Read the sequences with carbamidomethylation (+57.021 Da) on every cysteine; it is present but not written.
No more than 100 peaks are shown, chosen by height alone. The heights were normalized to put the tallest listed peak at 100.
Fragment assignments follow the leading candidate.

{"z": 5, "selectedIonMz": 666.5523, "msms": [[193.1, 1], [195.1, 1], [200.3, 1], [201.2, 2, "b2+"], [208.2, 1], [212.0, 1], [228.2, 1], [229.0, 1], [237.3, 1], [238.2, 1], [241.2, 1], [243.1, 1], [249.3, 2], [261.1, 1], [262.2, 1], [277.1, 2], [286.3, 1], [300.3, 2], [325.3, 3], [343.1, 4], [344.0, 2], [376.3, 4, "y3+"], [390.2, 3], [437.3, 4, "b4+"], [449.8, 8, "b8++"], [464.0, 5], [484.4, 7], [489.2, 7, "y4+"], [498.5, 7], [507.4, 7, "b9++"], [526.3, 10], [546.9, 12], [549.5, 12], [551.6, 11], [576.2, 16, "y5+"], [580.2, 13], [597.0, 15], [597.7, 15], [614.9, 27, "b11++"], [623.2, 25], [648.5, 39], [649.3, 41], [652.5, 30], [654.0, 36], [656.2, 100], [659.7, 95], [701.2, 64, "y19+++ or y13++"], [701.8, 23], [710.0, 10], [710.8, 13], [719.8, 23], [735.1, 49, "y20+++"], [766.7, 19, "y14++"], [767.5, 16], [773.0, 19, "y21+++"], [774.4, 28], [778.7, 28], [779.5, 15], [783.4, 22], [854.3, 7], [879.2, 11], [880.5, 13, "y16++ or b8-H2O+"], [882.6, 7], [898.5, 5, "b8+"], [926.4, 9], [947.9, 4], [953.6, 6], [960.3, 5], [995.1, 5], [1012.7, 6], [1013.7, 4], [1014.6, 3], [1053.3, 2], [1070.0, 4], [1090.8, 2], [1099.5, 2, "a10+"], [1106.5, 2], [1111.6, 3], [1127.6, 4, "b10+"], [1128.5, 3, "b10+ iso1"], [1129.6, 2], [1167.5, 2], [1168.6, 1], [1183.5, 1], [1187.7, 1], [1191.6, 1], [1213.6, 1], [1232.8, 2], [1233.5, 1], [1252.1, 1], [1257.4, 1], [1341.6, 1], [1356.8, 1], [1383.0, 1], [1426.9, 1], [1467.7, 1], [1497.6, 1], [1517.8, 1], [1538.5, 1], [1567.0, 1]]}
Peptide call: SIVHPSYNS[+27.9949]NTLNNDIMLIKLKSAASLNSR
Confidence: 0.35
Could also be: SIVHPS[+27.9949]YNSNTLNNDIMLIKLKSAASLNSR, probability 0.25; SIVHPSYNSNT[+27.9949]LNNDIMLIKLKSAASLNSR, probability 0.20
Positional isomers that this scan does not fully resolve.
Taxon: Bos taurus

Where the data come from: Sample source (organism): Arabidopsis thaliana. Digestion: trypsin. Analysis was carried out on LTQ Orbitrap Velos. The fragment scans are low resolution (about ±0.5 m/z).